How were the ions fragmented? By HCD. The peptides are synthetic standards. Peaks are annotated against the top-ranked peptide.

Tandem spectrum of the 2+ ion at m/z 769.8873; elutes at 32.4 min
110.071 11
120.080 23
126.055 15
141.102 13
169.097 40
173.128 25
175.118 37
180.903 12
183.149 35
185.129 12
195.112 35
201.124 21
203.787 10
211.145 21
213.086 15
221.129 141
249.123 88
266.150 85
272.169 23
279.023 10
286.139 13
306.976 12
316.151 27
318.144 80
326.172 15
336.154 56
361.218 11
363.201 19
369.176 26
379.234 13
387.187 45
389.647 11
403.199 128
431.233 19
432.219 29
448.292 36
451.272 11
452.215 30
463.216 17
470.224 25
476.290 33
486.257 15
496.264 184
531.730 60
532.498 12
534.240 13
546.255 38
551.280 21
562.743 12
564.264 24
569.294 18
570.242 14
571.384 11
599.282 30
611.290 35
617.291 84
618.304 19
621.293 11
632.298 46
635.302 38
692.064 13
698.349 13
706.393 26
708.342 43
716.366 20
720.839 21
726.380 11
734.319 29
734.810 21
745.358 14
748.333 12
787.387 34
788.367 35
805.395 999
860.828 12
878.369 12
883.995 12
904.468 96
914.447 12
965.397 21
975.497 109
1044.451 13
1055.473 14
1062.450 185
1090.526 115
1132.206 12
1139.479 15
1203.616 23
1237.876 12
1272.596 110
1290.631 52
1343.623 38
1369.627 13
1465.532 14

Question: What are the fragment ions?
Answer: 110.071 (Imm-H) | 120.080 (Imm-F) | 173.128 (internal SL-CO) | 175.118 (y1) | 195.112 (internal PP) | 201.124 (internal SL) | 213.086 (internal PD) | 221.129 (a2) | 249.123 (b2) | 272.169 (y2) | 286.139 (internal DAV) | 316.151 (internal SLD) | 318.144 (b3-H2O) | 336.154 (b3) | 387.187 (internal SLDA) | 403.199 (y7++) | 431.233 (b4-H2O) | 463.216 (internal FSLD) | 496.264 (y4) | 546.255 (b5-H2O) | 564.264 (b5) | 611.290 (y5) | 617.291 (b6-H2O) | 635.302 (b6) | 708.342 (y6) | 716.366 (b7-H2O) | 787.387 (y7-H2O) | 788.367 (y7-NH3) | 805.395 (y7) | 904.468 (y8) | 975.497 (y9) | 1090.526 (y10) | 1203.616 (y11) | 1290.631 (y12)

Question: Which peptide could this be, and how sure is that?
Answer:
#1 TFSLDAVPPDHSPR (confidence 0.99)

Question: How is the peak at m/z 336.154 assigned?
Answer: m/z 336.154 corresponds to b3, i.e. the first 3 residues (TFS), charge 1+.

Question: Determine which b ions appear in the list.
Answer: b2, b3, b5 and b6.